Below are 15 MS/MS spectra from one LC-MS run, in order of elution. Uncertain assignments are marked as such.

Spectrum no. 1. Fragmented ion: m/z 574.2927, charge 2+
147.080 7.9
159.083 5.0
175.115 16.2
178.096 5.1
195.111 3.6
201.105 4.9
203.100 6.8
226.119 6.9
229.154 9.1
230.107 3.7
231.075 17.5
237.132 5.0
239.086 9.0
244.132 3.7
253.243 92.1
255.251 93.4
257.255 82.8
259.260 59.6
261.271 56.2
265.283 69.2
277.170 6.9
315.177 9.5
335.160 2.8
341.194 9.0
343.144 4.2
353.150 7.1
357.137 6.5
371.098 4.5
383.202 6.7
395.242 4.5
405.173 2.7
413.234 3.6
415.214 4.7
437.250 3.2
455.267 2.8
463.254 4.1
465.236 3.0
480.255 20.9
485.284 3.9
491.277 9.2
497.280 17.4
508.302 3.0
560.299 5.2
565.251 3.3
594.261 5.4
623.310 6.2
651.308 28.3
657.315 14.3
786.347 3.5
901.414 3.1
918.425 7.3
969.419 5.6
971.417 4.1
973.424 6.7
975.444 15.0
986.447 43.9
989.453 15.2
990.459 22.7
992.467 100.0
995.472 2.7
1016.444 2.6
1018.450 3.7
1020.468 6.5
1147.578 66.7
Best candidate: [TMTpro]-GEC[Carbamidomethyl]PPQR
Match probability: 55%
Could also be: n/a
Explained peaks:
| m/z | ion |
|---|---|
| 383.202 | y3-NH3 |
| 480.255 | y4-NH3 |
| 491.277 | b2 |
| 497.280 | y4 |
| 623.310 | a3 |
| 651.308 | b3 |
| 657.315 | y5 |
| 786.347 | y6 |
| 1147.578 | parent |

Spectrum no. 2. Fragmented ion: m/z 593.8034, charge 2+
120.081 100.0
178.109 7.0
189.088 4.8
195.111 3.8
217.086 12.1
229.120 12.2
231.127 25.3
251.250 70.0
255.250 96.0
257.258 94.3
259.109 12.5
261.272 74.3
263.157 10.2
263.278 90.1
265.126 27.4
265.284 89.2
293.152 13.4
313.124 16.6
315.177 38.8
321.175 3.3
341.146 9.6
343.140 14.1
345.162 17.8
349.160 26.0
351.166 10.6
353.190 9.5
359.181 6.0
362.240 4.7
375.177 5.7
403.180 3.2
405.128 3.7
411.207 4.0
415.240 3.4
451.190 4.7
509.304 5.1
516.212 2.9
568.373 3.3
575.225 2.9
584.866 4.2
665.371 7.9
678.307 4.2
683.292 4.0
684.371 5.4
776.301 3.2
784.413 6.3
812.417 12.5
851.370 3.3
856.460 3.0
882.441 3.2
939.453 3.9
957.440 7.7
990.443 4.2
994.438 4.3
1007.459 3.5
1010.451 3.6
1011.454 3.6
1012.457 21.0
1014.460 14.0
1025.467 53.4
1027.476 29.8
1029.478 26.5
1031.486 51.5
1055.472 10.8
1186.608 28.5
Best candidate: unassigned

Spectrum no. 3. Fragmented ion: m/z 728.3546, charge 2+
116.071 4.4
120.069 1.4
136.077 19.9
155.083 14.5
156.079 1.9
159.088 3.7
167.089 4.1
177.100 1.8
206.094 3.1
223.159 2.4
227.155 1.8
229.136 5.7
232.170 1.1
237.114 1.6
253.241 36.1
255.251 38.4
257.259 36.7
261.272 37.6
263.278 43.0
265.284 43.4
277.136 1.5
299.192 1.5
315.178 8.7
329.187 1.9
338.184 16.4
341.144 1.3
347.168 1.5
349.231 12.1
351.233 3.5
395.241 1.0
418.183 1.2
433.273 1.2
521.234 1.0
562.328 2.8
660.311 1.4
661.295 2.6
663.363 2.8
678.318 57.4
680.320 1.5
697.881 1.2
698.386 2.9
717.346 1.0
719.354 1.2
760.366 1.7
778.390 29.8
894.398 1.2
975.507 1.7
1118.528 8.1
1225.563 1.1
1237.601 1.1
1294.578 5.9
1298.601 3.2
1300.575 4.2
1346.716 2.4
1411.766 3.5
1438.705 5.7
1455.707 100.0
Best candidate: [TMTpro]-QETDPGADYR
Match probability: 98%
Could also be: n/a
Precursor mass error: -1.1 ppm | Cleavages seen: 5 of 9
Explained peaks:
| m/z | ion |
|---|---|
| 136.077 | immonium Y |
| 338.184 | y2 |
| 341.144 | int. DPGA |
| 433.273 | b1 |
| 660.311 | y6-H2O |
| 661.295 | y6-NH3 |
| 663.363 | b3 |
| 678.318 | y6 |
| 719.354 | parent-H2O²⁺ |
| 778.390 | b4 |
| 894.398 | y8 |
| 1118.528 | b8 |
| 1455.707 | parent |

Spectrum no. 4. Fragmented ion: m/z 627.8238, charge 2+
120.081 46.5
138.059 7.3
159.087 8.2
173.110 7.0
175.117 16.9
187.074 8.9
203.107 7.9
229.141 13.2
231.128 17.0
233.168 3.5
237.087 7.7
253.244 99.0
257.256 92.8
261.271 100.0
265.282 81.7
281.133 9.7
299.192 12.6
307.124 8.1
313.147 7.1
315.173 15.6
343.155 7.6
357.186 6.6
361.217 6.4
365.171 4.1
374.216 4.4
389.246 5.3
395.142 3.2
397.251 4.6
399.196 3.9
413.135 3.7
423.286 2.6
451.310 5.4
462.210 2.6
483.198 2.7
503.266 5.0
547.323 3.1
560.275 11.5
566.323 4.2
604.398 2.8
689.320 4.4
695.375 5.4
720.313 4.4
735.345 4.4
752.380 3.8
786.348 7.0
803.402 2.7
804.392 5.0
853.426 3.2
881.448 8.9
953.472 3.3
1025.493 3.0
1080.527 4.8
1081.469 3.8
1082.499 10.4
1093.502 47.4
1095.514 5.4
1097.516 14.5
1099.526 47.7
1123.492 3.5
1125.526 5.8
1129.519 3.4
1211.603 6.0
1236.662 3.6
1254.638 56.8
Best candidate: [TMTpro]-FNEGEAQR
Match probability: 60%
Could also be: n/a
Explained peaks:
| m/z | ion |
|---|---|
| 120.081 | immonium F |
| 175.117 | y1 |
| 357.186 | y3-NH3 |
| 374.216 | y3 |
| 503.266 | y4 |
| 560.275 | y5 |
| 566.323 | b2 |
| 689.320 | y6 |
| 695.375 | b3 |
| 752.380 | b4 |
| 786.348 | y7-NH3 |
| 881.448 | b5 |
| 1080.527 | b7 |
| 1254.638 | parent |

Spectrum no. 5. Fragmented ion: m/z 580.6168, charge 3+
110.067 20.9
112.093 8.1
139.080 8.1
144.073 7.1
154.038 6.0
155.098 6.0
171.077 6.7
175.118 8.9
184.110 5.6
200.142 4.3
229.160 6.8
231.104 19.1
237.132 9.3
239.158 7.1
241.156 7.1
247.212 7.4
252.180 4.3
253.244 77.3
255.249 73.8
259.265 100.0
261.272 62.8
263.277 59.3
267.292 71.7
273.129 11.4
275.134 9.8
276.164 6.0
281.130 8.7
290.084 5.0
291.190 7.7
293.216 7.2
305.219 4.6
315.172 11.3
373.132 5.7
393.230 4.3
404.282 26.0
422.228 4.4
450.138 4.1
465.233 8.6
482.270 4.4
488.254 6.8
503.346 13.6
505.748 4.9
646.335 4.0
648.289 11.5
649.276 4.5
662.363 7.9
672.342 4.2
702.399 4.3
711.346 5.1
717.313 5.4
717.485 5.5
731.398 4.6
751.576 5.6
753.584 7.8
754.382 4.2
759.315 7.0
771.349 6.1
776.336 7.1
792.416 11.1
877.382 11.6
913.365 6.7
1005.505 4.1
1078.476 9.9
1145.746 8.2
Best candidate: [TMTpro]-VVC[Carbamidomethyl]EATQC[Carbamidomethyl]PDTR
Match probability: 90%
Could also be: n/a
Precursor mass error: -1.0 ppm | Cleavages seen: 9 of 11
Explained peaks:
| m/z | ion |
|---|---|
| 175.118 | y1 |
| 276.164 | y2 |
| 404.282 | b1 |
| 488.254 | y4 |
| 503.346 | b2 |
| 648.289 | y5 |
| 759.315 | y6-NH3 |
| 776.336 | y6 |
| 792.416 | b4 |
| 877.382 | y7 |

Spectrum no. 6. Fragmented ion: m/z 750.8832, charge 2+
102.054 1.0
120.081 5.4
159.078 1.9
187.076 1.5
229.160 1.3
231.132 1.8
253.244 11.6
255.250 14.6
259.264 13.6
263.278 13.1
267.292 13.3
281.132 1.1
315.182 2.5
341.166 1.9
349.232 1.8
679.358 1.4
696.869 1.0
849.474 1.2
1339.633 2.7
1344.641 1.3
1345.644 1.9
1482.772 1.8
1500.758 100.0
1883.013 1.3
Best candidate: [TMTpro]-STGEVAGFGESR
Match probability: 60%
Could also be: n/a
Explained peaks:
| m/z | ion |
|---|---|
| 102.054 | immonium E |
| 120.081 | immonium F |
| 679.358 | b4 |
| 849.474 | b6 |
| 1500.758 | parent |

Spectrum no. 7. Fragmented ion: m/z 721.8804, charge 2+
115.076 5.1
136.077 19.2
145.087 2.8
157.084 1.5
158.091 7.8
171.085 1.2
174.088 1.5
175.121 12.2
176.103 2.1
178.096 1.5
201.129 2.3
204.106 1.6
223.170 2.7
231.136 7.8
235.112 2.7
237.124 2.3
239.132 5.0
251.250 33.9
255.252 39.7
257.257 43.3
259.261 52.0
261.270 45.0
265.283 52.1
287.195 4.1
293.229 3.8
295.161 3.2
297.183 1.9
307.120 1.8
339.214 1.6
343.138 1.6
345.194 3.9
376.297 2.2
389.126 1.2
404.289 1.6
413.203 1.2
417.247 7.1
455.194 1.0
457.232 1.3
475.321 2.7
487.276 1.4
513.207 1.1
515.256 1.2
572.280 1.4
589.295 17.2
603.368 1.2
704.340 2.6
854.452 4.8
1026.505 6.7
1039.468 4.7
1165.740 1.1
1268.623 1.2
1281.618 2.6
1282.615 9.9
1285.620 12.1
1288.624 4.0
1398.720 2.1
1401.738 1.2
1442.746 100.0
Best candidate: [TMTpro]-VAYTDGDLER
Match probability: 35%
Could also be: n/a
Explained peaks:
| m/z | ion |
|---|---|
| 136.077 | immonium Y |
| 158.091 | y1-NH3 |
| 175.121 | y1 |
| 404.289 | b1 |
| 417.247 | y3 |
| 475.321 | b2 |
| 515.256 | y4-NH3 |
| 589.295 | y5 |
| 854.452 | b5 |
| 1026.505 | b7 |
| 1039.468 | y9 |
| 1268.623 | b9 |
| 1442.746 | parent |

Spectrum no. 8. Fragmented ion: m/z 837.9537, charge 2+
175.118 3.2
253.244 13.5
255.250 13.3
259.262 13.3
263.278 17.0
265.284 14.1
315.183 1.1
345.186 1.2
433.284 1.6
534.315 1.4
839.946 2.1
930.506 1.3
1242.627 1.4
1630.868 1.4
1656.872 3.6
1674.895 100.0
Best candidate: [TMTpro]-QTPDENAEVIVR
Match probability: 80%
Could also be: n/a
Explained peaks:
| m/z | ion |
|---|---|
| 175.118 | y1 |
| 534.315 | b2 |
| 1242.627 | y11 |
| 1674.895 | parent |

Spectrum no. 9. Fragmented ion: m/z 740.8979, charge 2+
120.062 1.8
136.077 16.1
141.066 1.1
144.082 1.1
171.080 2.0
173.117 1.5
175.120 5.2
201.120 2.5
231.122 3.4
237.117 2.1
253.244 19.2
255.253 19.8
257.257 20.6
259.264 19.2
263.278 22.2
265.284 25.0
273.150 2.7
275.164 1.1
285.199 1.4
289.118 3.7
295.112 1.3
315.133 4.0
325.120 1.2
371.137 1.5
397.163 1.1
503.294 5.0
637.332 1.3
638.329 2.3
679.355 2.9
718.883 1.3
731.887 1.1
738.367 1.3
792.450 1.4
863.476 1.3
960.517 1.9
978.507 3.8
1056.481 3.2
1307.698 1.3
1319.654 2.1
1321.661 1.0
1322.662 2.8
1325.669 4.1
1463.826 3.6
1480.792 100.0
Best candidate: [TMTpro]-SEASLADLNTR
Match probability: 85%
Could also be: n/a
Precursor mass error: -2.8 ppm | Cleavages seen: 6 of 10
Explained peaks:
| m/z | ion |
|---|---|
| 175.120 | y1 |
| 503.294 | y4 |
| 679.355 | b4 |
| 731.887 | parent-H2O²⁺ |
| 792.450 | b5 |
| 863.476 | b6 |
| 960.517 | y9 |
| 978.507 | b7 |
| 1480.792 | parent |

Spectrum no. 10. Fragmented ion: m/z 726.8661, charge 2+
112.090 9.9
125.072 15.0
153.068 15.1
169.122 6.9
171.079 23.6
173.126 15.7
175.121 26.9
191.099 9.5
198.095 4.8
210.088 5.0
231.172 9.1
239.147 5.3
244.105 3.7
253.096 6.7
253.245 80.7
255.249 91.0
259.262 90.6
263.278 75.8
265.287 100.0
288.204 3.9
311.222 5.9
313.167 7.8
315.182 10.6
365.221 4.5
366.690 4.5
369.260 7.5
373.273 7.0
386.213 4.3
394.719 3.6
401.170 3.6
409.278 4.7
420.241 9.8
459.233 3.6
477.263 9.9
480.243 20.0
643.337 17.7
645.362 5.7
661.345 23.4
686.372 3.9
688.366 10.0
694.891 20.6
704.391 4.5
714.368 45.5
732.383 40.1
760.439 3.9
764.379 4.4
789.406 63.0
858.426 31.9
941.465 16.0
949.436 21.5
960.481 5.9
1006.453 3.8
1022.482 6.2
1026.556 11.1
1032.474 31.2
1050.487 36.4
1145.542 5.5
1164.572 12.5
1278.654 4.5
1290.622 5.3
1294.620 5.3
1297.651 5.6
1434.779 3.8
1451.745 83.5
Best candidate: [TMTpro]-DGPSAGC[Carbamidomethyl]TIVTA
Match probability: 99%
Could also be: n/a
Precursor mass error: -5.1 ppm | Cleavages seen: 7 of 11 | Taxon: Cricetulus griseus
Explained peaks:
| m/z | ion |
|---|---|
| 420.241 | b1 |
| 477.263 | b2 |
| 643.337 | b4-H2O |
| 661.345 | b4 |
| 704.391 | a5 |
| 714.368 | b5-H2O |
| 732.383 | b5 |
| 789.406 | b6 |
| 949.436 | b7 |
| 1022.482 | a8 |
| 1032.474 | b8-H2O |
| 1050.487 | b8 |

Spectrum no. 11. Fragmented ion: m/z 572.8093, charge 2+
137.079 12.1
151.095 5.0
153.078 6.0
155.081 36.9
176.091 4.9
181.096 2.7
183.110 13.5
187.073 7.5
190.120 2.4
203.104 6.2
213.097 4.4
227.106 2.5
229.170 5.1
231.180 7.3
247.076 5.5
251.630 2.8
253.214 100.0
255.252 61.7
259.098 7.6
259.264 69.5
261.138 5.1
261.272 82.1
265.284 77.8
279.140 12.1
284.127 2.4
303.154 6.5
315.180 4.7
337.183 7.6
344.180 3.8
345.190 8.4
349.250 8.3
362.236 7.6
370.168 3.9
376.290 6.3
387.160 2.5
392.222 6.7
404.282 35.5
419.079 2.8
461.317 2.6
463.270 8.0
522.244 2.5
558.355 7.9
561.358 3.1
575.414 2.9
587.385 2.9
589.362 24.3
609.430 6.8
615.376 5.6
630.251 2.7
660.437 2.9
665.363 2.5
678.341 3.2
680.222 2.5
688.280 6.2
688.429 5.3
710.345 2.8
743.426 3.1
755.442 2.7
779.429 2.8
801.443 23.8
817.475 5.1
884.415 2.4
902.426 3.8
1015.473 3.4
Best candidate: [TMTpro]-VPGGEGPEV
Match probability: 35%
Could also be: n/a
Explained peaks:
| m/z | ion |
|---|---|
| 344.180 | y3 |
| 376.290 | a1 |
| 404.282 | b1 |
| 558.355 | b3 |
| 587.385 | a4 |
| 615.376 | b4 |
| 801.443 | b6 |

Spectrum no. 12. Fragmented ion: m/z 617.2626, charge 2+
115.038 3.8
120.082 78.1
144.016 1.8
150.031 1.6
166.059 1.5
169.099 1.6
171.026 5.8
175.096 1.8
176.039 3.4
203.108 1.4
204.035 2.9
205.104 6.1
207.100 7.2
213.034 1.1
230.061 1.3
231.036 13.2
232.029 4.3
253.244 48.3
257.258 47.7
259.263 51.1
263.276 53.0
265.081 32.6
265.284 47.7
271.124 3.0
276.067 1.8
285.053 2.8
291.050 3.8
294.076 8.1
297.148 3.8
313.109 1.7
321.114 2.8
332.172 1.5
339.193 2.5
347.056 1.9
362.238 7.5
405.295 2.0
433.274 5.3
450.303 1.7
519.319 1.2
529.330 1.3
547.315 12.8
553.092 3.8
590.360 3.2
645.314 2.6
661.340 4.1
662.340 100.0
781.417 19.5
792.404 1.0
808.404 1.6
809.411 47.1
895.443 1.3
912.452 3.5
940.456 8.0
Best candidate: [TMTpro]-GANDFMC[Carbamidomethyl]D
Match probability: 98%
Could also be: n/a
Precursor mass error: -1.6 ppm | Cleavages seen: 6 of 7 | Taxon: Cricetulus griseus
Explained peaks:
| m/z | ion |
|---|---|
| 120.082 | immonium F |
| 276.067 | y2-H2O |
| 294.076 | y2 |
| 362.238 | b1 |
| 433.274 | b2 |
| 519.319 | a3 |
| 547.315 | b3 |
| 645.314 | b4-NH3 |
| 662.340 | b4 |
| 781.417 | a5 |
| 809.411 | b5 |
| 940.456 | b6 |

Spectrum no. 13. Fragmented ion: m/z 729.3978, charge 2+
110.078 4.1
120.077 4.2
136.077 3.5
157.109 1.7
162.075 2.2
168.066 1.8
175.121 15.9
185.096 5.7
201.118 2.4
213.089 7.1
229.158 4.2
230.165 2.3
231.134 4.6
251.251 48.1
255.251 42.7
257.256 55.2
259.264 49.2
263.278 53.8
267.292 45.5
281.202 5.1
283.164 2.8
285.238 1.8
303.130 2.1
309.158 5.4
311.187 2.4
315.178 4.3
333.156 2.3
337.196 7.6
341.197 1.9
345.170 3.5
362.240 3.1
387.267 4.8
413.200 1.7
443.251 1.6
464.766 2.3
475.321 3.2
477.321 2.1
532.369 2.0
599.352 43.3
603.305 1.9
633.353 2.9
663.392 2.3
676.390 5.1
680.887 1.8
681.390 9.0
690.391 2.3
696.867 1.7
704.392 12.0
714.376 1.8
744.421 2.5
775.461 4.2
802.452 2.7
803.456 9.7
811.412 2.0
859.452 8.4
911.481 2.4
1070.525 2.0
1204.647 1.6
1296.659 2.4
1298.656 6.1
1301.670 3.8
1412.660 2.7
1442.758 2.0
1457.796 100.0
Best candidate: [TMTpro]-GIGPDDPDLVR
Match probability: 55%
Could also be: n/a
Explained peaks:
| m/z | ion |
|---|---|
| 157.109 | y1-H2O |
| 175.121 | y1 |
| 362.240 | b1 |
| 387.267 | y3 |
| 475.321 | b2 |
| 599.352 | y5 |
| 714.376 | y6 |
| 744.421 | b5 |
| 859.452 | b6 |
| 1457.796 | parent |

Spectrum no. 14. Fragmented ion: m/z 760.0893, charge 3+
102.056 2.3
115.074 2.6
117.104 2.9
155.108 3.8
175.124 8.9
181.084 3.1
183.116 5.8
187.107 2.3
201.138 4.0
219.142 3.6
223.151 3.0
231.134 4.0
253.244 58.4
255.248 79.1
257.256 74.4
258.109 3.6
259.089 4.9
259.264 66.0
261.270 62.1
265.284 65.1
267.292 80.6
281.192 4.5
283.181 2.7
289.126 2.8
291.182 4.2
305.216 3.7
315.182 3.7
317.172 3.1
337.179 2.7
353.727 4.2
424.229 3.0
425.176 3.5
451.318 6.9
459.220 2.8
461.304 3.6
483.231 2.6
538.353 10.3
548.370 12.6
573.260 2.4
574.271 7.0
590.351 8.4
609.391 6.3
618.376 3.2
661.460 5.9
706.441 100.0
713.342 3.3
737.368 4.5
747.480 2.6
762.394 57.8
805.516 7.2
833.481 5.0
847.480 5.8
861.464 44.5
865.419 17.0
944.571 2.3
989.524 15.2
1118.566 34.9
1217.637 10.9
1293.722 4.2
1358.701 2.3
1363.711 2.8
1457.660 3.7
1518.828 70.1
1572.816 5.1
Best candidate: [TMTpro]-GVEGDVQEVQQVPASK[TMTpro]
Match probability: 99%
Could also be: n/a
Precursor mass error: -0.0 ppm | Cleavages seen: 12 of 15
Explained peaks:
| m/z | ion |
|---|---|
| 102.056 | immonium E |
| 305.216 | cleaved tag |
| 353.727 | y4²⁺ |
| 451.318 | y1 |
| 461.304 | b2 |
| 538.353 | y2 |
| 590.351 | b3 |
| 609.391 | y3 |
| 706.441 | y4 |
| 762.394 | b5 |
| 805.516 | y5 |
| 861.464 | b6 |
| 989.524 | b7 |
| 1118.566 | b8 |
| 1217.637 | b9 |
| 1572.816 | b12 |

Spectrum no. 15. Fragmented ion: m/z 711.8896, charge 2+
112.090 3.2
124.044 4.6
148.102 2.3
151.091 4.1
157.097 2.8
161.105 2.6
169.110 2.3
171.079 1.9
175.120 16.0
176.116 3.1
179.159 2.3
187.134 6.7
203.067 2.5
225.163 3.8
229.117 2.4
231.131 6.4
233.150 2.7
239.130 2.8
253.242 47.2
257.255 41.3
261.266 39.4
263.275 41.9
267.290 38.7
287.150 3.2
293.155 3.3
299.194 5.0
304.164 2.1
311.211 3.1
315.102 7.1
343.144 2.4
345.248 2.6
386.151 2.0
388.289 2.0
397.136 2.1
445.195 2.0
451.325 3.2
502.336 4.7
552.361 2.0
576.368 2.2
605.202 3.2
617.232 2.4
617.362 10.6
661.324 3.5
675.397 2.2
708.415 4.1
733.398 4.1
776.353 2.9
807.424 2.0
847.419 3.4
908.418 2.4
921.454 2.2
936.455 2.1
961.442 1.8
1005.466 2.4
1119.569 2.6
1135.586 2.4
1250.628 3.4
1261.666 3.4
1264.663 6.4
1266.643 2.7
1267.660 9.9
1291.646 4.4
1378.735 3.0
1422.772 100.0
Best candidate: [TMTpro]-LGTDDDTLIR
Match probability: 80%
Could also be: n/a
Explained peaks:
| m/z | ion |
|---|---|
| 175.120 | y1 |
| 502.336 | y4 |
| 576.368 | b3 |
| 617.362 | y5 |
| 847.419 | y7 |
| 921.454 | b6 |
| 1135.586 | b8 |
| 1422.772 | parent |

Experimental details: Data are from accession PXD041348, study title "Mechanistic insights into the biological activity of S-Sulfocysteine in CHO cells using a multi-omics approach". Organism(s): Cricetulus griseus. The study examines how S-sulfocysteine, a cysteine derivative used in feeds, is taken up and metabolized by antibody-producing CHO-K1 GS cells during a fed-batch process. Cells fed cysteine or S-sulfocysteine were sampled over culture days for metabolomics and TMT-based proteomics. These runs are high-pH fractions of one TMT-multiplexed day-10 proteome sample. Protease used: trypsin. Mass spectrometer: timsTOF Pro.